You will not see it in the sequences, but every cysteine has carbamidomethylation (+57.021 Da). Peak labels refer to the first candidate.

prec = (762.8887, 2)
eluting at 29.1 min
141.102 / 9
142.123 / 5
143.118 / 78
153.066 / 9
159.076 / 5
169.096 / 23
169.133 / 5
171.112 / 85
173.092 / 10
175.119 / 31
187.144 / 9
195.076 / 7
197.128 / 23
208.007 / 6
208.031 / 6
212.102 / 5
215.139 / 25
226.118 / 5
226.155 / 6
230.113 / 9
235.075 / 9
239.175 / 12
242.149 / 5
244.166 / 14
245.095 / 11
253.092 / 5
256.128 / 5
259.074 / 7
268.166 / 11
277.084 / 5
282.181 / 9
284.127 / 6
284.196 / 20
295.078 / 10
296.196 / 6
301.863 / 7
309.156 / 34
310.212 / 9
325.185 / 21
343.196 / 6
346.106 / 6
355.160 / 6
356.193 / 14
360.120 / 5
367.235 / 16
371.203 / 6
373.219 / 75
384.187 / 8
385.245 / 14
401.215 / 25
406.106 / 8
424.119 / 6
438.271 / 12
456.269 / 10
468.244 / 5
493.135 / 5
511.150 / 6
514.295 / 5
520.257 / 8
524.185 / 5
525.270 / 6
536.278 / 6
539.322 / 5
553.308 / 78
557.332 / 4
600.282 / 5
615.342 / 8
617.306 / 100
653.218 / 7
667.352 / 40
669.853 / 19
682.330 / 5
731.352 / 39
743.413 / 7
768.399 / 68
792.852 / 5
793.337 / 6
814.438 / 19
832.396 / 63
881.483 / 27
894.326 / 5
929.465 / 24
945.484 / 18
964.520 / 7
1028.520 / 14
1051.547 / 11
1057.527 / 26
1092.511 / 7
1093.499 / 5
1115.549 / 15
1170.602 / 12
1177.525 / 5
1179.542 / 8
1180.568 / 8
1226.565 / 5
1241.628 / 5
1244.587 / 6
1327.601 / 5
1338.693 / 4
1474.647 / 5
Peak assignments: 175.119 y1, 401.215 y3, 514.295 y4, 615.342 y5, 743.413 y6, 814.438 y7, 929.465 y8, 1057.527 y9, 1170.602 y10, 1241.628 y11, 1338.693 y12, 669.853 y12++, 284.127 b3, 355.160 b4, 468.244 b5, 384.187 y3-NH3, 520.257 y9-H2O++, 159.076 a2, 256.128 a3
Sequence: GEPALQDAQTLPER, probability 90%
Modifications: none; Mass error: +3.2 ppm; Matched intensity: 15%; Cleavages seen: 11 of 13

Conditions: Protease: trypsin. Data were collected with HCD fragmentation on Q Exactive.